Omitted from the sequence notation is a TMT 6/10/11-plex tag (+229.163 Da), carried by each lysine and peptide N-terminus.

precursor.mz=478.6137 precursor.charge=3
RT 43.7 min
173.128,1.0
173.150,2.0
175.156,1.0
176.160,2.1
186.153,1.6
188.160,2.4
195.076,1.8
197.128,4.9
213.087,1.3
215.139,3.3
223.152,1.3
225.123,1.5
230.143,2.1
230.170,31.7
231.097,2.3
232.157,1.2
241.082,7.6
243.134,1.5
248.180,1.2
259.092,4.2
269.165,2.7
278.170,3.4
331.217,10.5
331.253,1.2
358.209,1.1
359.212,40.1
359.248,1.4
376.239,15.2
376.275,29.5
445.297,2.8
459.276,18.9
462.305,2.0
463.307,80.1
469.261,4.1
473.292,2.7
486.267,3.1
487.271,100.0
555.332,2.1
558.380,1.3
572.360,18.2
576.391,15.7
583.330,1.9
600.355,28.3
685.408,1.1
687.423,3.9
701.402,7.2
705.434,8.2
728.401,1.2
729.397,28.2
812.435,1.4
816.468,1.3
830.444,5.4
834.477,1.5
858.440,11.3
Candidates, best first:
1. EQIEELSK, probability 0.99
Precursor error: +1.0 ppm; Matched intensity: 89%; Bonds covered: 7 of 7; Observed mass: 1432.819 Da
Labelled peaks: 376.275 y1, 463.307 y2, 232.157 y2++, 576.391 y3, 705.434 y4, 834.477 y5, 359.212 b1, 487.271 b2, 600.355 b3, 729.397 b4, 858.440 b5, 359.248 y1-NH3, 445.297 y2-H2O, 223.152 y2-H2O++, 558.380 y3-H2O, 687.423 y4-H2O, 816.468 y5-H2O, 469.261 b2-H2O, 583.330 b3-NH3, 331.217 a1, 459.276 a2, 572.360 a3, 701.402 a4, 830.444 a5, 215.139 int IE-CO, 225.123 int IE-H2O, 231.097 int EE-CO, 241.082 int EE-H2O, 243.134 int IE, 259.092 int EE, 230.170 tag ion

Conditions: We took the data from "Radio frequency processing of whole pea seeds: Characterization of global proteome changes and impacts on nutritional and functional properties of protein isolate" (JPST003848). Sample from Lathyrus oleraceus subsp. oleraceus. The proteins underwent trypsin digestion. Acquired on Q Exactive with HCD.